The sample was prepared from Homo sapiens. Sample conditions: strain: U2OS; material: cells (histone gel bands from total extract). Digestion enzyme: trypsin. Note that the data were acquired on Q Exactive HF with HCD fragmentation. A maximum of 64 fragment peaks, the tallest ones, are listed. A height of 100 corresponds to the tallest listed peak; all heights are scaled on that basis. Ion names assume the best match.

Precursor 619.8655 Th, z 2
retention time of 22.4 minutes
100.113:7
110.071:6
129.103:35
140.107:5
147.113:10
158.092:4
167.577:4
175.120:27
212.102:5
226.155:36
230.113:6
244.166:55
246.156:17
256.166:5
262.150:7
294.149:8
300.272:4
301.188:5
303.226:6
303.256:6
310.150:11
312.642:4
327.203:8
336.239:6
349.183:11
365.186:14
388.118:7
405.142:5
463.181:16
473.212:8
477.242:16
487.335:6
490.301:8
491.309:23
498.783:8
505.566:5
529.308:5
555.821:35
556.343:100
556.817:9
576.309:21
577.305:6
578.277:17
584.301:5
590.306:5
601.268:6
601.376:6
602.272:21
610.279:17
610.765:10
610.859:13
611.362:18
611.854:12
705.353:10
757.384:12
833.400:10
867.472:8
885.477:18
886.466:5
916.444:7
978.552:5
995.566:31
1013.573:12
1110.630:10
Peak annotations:
- y1, 147.113
- y2, 244.166
- y7, 757.384
- y8, 885.477
- y9, 1013.573
- y10, 1110.630
- y10++, 555.821
- b2, 226.155
- b9, 995.566
- y1-H2O, 129.103
- y8-H2O, 867.472
- y9-NH3++, 498.783
- b3-H2O, 336.239
- precursor-H2O++, 610.859
- precursor-H2O++ isotope, 611.362
Sequence: KPKKEANQAPK
Probability correct: 0.99
Bonds covered: 6 of 10
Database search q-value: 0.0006
From protein: Leucine-rich repeat-containing protein 59 (LRRC59, Q96AG4)
Protein positions: 216-226
Residues the ladder does not order: E5-A9